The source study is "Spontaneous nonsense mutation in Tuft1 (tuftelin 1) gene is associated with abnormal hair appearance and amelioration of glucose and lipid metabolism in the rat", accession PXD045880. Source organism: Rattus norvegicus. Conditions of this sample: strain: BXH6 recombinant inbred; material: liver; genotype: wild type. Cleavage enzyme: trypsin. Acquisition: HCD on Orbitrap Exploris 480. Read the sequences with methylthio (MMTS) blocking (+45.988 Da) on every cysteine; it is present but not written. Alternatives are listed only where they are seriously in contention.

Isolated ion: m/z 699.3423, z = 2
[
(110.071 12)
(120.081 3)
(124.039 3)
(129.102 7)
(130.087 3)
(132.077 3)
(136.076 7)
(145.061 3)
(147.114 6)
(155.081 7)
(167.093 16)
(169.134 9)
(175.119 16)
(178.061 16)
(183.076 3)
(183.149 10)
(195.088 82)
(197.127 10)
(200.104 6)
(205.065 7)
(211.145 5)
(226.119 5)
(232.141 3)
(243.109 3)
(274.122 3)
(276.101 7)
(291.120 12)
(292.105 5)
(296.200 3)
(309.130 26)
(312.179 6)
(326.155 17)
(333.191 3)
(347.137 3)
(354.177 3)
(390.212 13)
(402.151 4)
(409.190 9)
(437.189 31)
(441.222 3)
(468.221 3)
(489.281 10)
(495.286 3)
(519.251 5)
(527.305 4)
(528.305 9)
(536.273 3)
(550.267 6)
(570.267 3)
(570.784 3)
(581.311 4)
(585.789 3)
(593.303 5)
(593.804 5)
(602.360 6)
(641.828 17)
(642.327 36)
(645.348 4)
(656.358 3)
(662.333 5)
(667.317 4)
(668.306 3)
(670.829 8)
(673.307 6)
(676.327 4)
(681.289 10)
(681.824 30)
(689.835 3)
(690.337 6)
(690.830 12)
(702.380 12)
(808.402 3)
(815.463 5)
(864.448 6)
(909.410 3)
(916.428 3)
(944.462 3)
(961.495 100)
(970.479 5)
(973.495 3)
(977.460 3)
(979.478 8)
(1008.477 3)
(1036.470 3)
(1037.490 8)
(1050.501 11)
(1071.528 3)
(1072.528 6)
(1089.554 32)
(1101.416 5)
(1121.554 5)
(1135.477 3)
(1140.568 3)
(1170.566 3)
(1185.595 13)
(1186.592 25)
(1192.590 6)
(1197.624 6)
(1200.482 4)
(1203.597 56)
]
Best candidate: GHNQPCLLVGTGR (99%)
Calculated monoisotopic mass: 1396.6704 Da | Precursor mass error: -0.2 ppm | Bond coverage: 11 of 12 | Precursor neutral mass: 1396.670 Da
Peak labels: 961.495 = y(9), 195.088 = b(2), 1203.597 = y(11), 1089.554 = y(10), 437.189 = b(4), 309.130 = b(3), 175.119 = y(1), 167.093 = a(2), 1185.595 = y(11)-H2O, 390.212 = y(4), 110.071 = immonium H, 291.120 = b(3)-H2O, 690.830 = parent-NH3^2+, 489.281 = y(5), 670.829 = y(12)^2+, 864.448 = y(8), 602.360 = y(6), 1072.528 = y(10)-NH3, 690.337 = parent-H2O^2+, 593.804 = y(11)-H2O^2+ 13C, 226.119 = internal QP, 593.303 = y(11)-H2O^2+, 292.105 = b(3)-NH3, 944.462 = y(9)-NH3, 909.410 = b(8), 536.273 = y(10)-H2O^2+, 1071.528 = y(10)-H2O, 1008.477 = b(9), 333.191 = y(3), 232.141 = y(2), 243.109 = internal NQ